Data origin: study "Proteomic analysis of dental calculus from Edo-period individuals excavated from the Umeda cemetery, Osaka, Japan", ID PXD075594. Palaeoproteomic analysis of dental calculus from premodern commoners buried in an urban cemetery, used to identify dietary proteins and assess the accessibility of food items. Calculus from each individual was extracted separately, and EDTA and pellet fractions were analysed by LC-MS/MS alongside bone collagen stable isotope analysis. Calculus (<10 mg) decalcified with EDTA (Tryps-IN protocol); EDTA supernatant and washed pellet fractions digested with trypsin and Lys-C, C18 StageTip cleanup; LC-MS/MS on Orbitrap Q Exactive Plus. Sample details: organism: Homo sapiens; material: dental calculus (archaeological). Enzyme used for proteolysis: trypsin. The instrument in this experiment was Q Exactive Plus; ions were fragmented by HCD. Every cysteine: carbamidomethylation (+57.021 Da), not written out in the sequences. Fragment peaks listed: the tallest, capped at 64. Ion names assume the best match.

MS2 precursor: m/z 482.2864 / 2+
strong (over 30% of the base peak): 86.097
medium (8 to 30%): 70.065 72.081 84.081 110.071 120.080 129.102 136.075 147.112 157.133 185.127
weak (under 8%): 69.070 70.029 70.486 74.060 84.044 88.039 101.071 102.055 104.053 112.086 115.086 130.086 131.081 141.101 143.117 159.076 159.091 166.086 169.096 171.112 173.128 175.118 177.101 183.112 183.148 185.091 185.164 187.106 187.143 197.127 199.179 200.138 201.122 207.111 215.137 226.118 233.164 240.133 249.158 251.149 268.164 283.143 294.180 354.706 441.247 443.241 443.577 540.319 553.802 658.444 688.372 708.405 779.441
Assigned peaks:
147.112 → y(1) +K
294.180 → y(2) +F
441.247 → y(3) +F
540.319 → y(4) +V
708.405 → y(6) +PA
354.706 → y(6)²⁺
779.441 → y(7) +A
185.127 → b(2) +IA
129.102 → y(1)-H2O
130.086 → y(1)-NH3
157.133 → a(2)
141.101 → internal-AP-CO
143.117 → internal-AV-CO
169.096 → internal-AP
171.112 → internal-AV
240.133 → internal-AAP
268.164 → internal-PAV
70.065 → imm P
72.081 → imm V
84.081 → imm K-NH3
86.097 → imm L/I
120.080 → imm F
Top hit: IAAPAVFFK (confidence 99%)
PTMs: none
Molecular formula: C49H74N10O10
Theoretical neutral mass: 962.5589 Da
Bond coverage: 6 of 8
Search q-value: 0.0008
Neutral mass: 962.558 Da